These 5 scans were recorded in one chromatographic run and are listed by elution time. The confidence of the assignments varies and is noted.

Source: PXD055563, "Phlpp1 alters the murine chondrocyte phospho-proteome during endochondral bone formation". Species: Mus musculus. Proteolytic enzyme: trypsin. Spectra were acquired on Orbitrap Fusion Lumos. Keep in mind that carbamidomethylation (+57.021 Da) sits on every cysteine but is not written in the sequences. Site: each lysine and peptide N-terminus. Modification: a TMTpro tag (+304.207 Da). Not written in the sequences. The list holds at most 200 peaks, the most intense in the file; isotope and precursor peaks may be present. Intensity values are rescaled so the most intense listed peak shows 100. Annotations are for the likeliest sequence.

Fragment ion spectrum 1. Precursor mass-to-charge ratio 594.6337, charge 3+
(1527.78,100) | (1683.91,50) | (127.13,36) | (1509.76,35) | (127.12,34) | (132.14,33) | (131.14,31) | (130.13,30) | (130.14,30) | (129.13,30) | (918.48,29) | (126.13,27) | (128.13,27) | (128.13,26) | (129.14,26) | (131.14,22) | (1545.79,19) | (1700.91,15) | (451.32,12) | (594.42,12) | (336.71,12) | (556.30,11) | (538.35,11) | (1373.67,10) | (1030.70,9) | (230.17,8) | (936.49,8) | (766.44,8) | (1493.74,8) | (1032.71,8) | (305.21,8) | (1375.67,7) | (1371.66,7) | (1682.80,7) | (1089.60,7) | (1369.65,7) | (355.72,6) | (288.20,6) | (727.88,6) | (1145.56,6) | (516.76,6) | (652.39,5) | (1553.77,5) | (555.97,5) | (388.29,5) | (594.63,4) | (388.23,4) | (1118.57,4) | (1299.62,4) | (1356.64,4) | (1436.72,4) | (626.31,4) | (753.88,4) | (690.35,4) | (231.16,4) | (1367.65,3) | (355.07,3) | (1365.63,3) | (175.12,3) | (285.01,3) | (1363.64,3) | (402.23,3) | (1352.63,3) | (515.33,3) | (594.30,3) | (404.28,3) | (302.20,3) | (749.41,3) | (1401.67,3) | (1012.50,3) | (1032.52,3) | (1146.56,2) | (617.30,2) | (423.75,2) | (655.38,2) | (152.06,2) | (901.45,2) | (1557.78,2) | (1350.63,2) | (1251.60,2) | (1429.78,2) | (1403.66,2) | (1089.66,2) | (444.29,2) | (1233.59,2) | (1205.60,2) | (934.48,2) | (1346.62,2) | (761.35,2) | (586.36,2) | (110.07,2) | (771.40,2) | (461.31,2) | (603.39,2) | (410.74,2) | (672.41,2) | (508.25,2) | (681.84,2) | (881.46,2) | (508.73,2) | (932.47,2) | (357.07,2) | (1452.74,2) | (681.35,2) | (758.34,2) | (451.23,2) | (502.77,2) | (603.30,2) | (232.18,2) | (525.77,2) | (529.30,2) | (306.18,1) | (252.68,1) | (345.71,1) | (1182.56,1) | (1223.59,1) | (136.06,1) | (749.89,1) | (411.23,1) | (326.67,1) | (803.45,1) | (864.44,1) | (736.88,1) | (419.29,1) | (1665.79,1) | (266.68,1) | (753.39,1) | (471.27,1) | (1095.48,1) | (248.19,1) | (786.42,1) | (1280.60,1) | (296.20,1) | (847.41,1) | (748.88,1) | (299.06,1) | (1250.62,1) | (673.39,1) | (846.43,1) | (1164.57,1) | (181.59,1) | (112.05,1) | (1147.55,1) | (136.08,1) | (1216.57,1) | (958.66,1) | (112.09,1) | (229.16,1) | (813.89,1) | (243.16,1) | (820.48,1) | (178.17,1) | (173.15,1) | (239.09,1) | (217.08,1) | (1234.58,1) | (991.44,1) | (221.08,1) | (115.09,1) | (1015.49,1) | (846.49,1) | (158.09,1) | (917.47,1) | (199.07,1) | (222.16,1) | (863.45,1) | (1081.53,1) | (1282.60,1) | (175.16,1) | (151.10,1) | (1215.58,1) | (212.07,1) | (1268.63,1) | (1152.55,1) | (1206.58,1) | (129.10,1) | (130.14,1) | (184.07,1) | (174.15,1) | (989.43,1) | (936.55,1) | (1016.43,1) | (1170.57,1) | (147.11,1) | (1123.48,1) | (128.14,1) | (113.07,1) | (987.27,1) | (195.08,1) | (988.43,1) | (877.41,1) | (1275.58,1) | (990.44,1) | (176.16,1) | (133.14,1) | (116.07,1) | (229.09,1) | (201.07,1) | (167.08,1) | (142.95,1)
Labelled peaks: 112.09 Imm-R-NH3, 126.13 reporter, 127.12 reporter, 127.13 reporter, 128.13 reporter, 128.13 reporter, 128.14 reporter, 129.13 reporter, 129.14 reporter, 130.13 reporter, 130.14 reporter, 130.14 reporter, 131.14 reporter, 131.14 reporter, 132.14 reporter, 133.14 reporter, 231.16 b1++, 266.68 b2++, 302.20 b3++, 305.21 whole tag, 336.71 b4-H3PO4++, 402.23 b5-H3PO4++, 451.32 y1, 461.31 b1, 508.73 b6++, 515.33 b2-NH3, 516.76 b7-H3PO4++, 538.35 y2, 586.36 b3-NH3, 594.63 p+++, 603.39 b3, 617.30 b9-H3PO4++, 652.39 y3, 672.41 b4-H3PO4, 749.41 y4-NH3, 766.44 y4, 803.45 b5-H3PO4, 863.45 y5-H2O, 864.44 y5-NH3, 881.46 y5, 918.48 b6-H3PO4, 1012.50 y6, 1032.52 b7-H3PO4, 1081.53 y7-H3PO4, 1152.55 y8-H3PO4, 1223.59 y9-H3PO4, 1233.59 b9-H3PO4
Candidate: RAAS(+79.97)MDNNSK
Confidence: 99%
Measured neutral mass: 1780.879 Da

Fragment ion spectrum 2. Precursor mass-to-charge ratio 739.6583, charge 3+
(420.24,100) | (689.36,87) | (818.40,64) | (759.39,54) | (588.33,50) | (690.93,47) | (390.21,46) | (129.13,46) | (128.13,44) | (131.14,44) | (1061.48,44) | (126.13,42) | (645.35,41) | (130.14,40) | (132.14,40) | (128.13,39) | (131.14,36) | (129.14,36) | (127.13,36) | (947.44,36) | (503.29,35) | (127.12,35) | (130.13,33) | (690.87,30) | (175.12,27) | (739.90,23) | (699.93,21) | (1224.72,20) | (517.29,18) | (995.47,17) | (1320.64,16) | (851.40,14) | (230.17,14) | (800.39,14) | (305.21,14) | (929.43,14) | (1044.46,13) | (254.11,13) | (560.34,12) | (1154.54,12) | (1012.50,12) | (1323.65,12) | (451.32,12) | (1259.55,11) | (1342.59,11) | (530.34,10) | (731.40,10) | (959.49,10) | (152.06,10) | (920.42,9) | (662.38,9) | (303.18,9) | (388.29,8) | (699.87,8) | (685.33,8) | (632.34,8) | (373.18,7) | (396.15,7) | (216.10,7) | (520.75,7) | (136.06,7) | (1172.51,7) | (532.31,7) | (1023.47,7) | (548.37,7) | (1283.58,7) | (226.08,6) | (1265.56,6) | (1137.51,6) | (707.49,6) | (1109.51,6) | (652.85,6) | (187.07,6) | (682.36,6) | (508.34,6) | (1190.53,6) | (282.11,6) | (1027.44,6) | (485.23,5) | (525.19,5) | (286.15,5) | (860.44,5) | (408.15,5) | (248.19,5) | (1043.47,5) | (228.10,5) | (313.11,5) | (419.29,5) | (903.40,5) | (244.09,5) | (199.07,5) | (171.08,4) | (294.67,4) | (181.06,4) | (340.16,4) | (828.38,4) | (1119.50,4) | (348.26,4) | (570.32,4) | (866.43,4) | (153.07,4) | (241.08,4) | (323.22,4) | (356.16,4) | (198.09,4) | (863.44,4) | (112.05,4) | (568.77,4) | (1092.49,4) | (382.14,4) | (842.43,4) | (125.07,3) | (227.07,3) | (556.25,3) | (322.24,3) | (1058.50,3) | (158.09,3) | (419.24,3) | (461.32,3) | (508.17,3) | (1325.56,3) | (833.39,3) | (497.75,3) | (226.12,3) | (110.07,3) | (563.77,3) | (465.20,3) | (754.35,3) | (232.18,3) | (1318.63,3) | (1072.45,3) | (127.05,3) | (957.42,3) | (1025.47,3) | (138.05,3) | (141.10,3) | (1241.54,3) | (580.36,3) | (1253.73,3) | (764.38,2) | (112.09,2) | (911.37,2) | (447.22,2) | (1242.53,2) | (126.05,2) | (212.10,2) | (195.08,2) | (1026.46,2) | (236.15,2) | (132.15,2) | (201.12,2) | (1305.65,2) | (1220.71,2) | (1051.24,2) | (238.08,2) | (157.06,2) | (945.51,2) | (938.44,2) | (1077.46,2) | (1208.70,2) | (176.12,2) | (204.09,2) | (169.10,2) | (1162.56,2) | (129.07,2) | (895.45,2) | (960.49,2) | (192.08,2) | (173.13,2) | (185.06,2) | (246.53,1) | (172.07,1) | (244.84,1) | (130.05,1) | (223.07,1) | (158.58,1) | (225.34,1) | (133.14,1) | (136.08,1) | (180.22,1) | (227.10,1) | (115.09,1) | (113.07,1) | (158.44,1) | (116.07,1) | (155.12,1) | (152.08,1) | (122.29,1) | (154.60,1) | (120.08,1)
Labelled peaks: 112.09 Imm-R-NH3, 126.13 reporter, 127.12 reporter, 127.13 reporter, 128.13 reporter, 128.13 reporter, 129.07 int. AG, 129.13 reporter, 129.14 reporter, 130.13 reporter, 130.14 reporter, 131.14 reporter, 131.14 reporter, 132.14 reporter, 132.15 reporter, 133.14 reporter, 141.10 int. PA-CO, 158.09 y1-NH3, 169.10 int. PA, 172.07 int. GN, 173.13 int. IS-CO, 175.12 y1, 176.12 y1 13C, 187.07 int. EG, 198.09 int. NT-H2O, 201.12 int. IS, 216.10 int. NT, 226.08 int. EN-H2O, 226.12 int. PAG, 244.09 int. EN, 286.15 y2-NH3, 303.18 y2, 305.21 whole tag, 340.16 int. PAGN, 373.18 y3-NH3, 390.21 y3, 420.24 b1, 503.29 y4, 517.29 b2, 560.34 a3, 570.32 b3-H2O, 588.33 b3, 632.34 y5, 645.35 b4, 689.36 y6, 731.40 a5, 759.39 b5, 800.39 y7-H2O, 818.40 y7, 842.43 b6-H2O, 860.44 b6, 929.43 y8-H2O, 947.44 y8, 1027.44 b7, 1043.47 y9-H2O, 1044.46 y9-NH3, 1058.50 b8-H3PO4, 1061.48 y9, 1172.51 y10-H2O, 1190.53 y10, 1259.55 y11-H3PO4
Candidate: DPAGNTS(+79.97)ENEEGEISQR
Confidence: 98%
Measured neutral mass: 2215.953 Da

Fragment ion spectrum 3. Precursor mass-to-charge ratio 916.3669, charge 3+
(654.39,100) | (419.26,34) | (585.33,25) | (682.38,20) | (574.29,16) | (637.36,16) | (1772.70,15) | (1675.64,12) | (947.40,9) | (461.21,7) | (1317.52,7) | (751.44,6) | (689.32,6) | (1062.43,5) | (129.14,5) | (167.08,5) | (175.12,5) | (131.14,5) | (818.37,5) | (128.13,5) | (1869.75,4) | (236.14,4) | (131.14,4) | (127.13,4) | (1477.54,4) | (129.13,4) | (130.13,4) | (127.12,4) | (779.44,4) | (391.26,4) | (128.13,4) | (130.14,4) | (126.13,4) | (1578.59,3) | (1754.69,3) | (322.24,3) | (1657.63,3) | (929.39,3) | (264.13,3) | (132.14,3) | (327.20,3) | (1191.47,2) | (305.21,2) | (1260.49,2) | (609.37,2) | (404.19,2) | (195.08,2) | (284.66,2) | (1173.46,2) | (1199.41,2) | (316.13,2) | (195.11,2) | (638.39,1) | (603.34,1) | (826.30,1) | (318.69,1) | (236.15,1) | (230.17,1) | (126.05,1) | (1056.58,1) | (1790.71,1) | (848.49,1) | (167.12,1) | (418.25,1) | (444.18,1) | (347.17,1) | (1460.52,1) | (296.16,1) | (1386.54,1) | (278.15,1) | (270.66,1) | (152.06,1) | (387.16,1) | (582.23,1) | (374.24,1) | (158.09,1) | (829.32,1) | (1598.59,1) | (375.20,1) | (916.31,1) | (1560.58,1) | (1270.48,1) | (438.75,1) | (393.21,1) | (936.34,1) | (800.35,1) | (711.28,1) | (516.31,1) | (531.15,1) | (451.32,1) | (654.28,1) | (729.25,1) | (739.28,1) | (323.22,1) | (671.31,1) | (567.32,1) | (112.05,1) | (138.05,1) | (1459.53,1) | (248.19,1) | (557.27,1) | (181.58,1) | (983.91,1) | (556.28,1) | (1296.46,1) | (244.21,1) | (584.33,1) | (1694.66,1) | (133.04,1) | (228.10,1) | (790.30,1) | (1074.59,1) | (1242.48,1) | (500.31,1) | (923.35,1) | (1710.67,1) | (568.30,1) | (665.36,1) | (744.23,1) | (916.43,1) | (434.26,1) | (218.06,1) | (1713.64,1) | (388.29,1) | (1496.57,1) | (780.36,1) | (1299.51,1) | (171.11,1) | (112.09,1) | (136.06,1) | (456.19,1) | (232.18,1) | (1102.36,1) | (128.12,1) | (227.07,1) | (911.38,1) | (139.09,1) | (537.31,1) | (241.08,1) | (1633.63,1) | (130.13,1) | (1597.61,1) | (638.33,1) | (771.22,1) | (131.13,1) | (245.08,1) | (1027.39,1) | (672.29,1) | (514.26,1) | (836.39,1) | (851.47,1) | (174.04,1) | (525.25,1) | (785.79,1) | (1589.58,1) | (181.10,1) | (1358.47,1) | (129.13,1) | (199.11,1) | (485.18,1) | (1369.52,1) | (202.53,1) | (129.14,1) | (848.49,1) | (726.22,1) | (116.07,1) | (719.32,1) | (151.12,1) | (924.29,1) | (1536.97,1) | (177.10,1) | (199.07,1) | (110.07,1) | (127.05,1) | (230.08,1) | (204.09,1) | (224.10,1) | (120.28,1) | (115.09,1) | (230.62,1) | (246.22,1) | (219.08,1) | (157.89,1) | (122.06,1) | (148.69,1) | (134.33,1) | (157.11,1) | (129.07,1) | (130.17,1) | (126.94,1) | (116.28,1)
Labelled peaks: 112.09 Imm-R-NH3, 126.13 reporter, 127.12 reporter, 127.13 reporter, 128.12 reporter, 128.13 reporter, 128.13 reporter, 129.13 reporter, 129.13 reporter, 129.14 reporter, 129.14 reporter, 130.13 reporter, 130.13 reporter, 130.14 reporter, 131.13 reporter, 131.14 reporter, 131.14 reporter, 132.14 reporter, 133.04 Imm-C(cam), 157.11 y1-H2O, 158.09 y1-NH3, 167.12 int. PP-CO, 171.11 int. LG, 175.12 y1, 181.10 int. PT-H2O, 195.11 int. PP, 199.11 int. PT, 218.06 int. CG, 227.07 int. ED-H2O, 230.08 int. GGD, 245.08 int. ED, 278.15 int. PPT-H2O, 296.16 int. PPT, 305.21 whole tag, 347.17 y3, 387.16 y4-NH3, 391.26 a1, 393.21 int. PPPT, 404.19 y4, 419.26 b1, 444.18 y5-NH3, 456.19 int. PPTC, 461.21 y5, 516.31 b2, 556.28 y6-H2O, 557.27 y6-NH3, 574.29 y6, 585.33 b3-H3PO4, 671.31 y7-H2O, 672.29 y7-NH3, 682.38 b4-H3PO4, 689.32 y7, 739.28 y14-H3PO4++, 779.44 b5-H3PO4, 780.36 b4, 800.35 y8-H2O, 818.37 y8, 929.39 y9-H2O, 947.40 y9, 983.91 y19-H3PO4++, 1062.43 y10, 1074.59 b8-H3PO4, 1173.46 y11-H2O, 1191.47 y11, 1260.49 y12-H3PO4, 1317.52 y13-H3PO4, 1358.47 y12, 1477.54 y14-H3PO4, 1578.59 y15-H3PO4, 1675.64 y16-H3PO4, 1772.70 y17-H3PO4, 1869.75 y18-H3PO4
Candidate: NPS(+79.97)PPPPTCGS(+79.97)EDEEDLGGGDR
Confidence: 98%
Measured neutral mass: 2746.079 Da

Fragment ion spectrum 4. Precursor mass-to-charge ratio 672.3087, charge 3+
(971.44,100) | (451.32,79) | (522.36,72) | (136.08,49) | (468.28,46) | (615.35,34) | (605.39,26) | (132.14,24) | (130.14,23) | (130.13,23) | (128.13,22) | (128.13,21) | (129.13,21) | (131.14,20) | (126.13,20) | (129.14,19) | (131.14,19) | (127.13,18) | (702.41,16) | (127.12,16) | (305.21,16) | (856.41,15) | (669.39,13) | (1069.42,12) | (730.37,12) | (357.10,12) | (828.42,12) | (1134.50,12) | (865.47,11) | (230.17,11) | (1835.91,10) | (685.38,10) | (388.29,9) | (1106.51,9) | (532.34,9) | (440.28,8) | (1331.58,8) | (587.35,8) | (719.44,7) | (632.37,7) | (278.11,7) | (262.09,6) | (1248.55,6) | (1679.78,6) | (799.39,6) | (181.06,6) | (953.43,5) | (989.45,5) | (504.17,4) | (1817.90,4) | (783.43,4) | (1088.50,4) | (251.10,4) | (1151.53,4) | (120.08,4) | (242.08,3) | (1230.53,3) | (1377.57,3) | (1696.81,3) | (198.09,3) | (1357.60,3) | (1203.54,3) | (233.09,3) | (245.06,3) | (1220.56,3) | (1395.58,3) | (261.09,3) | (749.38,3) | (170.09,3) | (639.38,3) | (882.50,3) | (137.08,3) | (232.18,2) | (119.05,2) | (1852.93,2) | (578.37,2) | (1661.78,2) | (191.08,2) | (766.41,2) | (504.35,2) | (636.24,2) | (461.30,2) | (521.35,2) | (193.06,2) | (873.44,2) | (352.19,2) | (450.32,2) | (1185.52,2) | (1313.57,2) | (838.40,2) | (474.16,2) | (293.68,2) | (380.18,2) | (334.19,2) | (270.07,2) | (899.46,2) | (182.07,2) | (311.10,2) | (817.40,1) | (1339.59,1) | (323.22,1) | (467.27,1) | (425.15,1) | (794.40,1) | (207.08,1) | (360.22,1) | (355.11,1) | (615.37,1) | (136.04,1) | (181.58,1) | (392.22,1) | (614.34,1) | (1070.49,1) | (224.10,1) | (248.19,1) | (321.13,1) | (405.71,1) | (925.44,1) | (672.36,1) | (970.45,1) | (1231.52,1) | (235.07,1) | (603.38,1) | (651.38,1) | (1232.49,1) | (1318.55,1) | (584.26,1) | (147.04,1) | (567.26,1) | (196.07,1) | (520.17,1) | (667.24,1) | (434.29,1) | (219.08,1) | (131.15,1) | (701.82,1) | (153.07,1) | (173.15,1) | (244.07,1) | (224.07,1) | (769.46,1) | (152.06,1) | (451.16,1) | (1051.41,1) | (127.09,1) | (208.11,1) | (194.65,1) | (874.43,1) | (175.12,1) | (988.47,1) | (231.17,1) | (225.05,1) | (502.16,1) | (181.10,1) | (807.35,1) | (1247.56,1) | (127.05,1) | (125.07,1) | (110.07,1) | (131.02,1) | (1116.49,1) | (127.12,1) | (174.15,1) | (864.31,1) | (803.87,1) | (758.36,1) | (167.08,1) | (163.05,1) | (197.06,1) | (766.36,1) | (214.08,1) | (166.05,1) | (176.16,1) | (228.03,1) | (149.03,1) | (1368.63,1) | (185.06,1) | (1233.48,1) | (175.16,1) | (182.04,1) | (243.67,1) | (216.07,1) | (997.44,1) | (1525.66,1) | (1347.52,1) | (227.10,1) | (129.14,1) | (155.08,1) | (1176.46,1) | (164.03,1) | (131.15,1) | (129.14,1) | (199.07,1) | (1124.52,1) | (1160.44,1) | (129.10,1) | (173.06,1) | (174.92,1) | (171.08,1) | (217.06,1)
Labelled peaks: 120.08 Imm-F, 126.13 reporter, 127.12 reporter, 127.12 reporter, 127.13 reporter, 128.13 reporter, 128.13 reporter, 129.13 reporter, 129.14 reporter, 129.14 reporter, 129.14 reporter, 130.13 reporter, 130.14 reporter, 131.14 reporter, 131.14 reporter, 131.15 reporter, 131.15 reporter, 132.14 reporter, 136.08 Imm-Y, 137.08 Imm-Y 13C, 173.06 int. GD, 191.08 int. M(+15.99)A-CO, 219.08 int. M(+15.99)A, 262.09 int. NM(+15.99), 278.11 int. YN, 305.21 whole tag, 360.22 y4-CH4SO++, 392.22 y4++, 425.15 int. YNM(+15.99), 434.29 y1-NH3, 440.28 a1, 451.32 y1, 468.28 b1, 504.35 y2-H2O, 522.36 y2, 587.35 a2, 605.39 y3-CH4SO, 615.35 b2, 651.38 y3-H2O, 669.39 y3, 719.44 y4-CH4SO, 730.37 b3, 766.41 y4-NH3, 783.43 y4, 799.39 b4-H3PO4, 856.41 b5-H3PO4, 882.50 y5-CH4SO, 971.44 b6-H3PO4, 1051.41 b6-H2O, 1069.42 b6, 1134.50 b7-H3PO4, 1232.49 b7, 1248.55 b8-H3PO4, 1395.58 b9-H3PO4
Candidate: YFDS(+79.97)GDYNM(+15.99)AK
Confidence: 99%
Measured neutral mass: 2013.904 Da

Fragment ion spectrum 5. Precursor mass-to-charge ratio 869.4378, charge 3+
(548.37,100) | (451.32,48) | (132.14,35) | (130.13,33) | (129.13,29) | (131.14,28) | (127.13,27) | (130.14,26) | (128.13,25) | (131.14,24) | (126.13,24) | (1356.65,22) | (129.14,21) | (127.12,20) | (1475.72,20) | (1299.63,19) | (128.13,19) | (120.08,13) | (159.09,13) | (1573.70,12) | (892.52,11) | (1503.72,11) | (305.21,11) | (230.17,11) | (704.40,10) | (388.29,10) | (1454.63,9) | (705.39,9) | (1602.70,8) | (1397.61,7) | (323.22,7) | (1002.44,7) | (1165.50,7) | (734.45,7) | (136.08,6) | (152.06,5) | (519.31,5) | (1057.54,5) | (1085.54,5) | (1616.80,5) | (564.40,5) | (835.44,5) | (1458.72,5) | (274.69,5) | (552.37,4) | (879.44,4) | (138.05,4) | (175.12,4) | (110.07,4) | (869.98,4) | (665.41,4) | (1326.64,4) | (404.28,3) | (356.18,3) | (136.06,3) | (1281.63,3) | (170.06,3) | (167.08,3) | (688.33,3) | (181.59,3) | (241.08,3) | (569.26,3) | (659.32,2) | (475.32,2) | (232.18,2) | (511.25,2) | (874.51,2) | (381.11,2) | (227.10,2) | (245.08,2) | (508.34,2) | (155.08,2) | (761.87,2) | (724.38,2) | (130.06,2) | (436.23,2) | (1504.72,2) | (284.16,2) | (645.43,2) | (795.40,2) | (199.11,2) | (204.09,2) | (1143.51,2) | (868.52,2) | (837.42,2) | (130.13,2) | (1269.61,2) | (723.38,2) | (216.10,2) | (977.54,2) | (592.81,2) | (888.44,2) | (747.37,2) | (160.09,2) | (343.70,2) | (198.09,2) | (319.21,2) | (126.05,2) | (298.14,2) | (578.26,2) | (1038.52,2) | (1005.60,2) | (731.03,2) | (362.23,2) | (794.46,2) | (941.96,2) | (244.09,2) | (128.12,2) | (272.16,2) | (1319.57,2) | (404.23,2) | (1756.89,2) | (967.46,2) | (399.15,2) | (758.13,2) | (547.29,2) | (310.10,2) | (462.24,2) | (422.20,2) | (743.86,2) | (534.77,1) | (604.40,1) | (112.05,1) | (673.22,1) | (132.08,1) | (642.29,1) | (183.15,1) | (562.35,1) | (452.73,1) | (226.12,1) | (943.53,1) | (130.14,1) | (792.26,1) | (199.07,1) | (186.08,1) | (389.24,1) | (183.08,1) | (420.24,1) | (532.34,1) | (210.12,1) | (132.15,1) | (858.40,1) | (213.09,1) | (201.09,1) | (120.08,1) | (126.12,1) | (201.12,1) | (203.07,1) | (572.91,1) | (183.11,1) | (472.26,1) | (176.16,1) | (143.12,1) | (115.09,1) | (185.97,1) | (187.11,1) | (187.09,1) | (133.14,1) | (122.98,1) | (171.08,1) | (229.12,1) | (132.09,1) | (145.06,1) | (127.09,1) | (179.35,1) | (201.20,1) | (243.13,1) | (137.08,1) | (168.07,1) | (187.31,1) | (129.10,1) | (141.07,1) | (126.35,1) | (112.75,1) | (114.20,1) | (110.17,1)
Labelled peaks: 120.08 Imm-F, 126.12 reporter, 126.13 reporter, 127.12 reporter, 127.13 reporter, 128.12 reporter, 128.13 reporter, 128.13 reporter, 129.13 reporter, 129.14 reporter, 130.13 reporter, 130.13 reporter, 130.14 reporter, 130.14 reporter, 131.14 reporter, 131.14 reporter, 132.14 reporter, 132.15 reporter, 133.14 reporter, 136.08 Imm-Y, 137.08 Imm-Y 13C, 159.09 Imm-W, 160.09 Imm-W 13C, 272.16 int. IGT, 274.69 y2++, 305.21 whole tag, 451.32 y1, 548.37 y2, 592.81 b8-H3PO4++, 704.40 b4-H3PO4, 734.45 y3, 835.44 b5-H3PO4, 837.42 b13-H3PO4++, 874.51 y5-H2O, 892.52 y5, 1002.44 b6-H2O, 1005.60 y6, 1085.54 b7-H3PO4, 1165.50 b7-H2O, 1299.63 b9-H3PO4, 1356.65 b10-H3PO4, 1397.61 b9, 1454.63 b10, 1503.72 b11-H3PO4, 1504.72 b11-H3PO4 13C, 1616.80 b12-H3PO4
Candidate: RSSS(+79.97)MSYVDGFIGTWPK
Confidence: 45%
Next best: RSS(+79.97)SMSYVDGFIGTWPK 25%; RS(+79.97)SSMSYVDGFIGTWPK 20%; RSSSMS(+79.97)YVDGFIGTWPK 5%
These differ only in where the modification sits.
Measured neutral mass: 2605.292 Da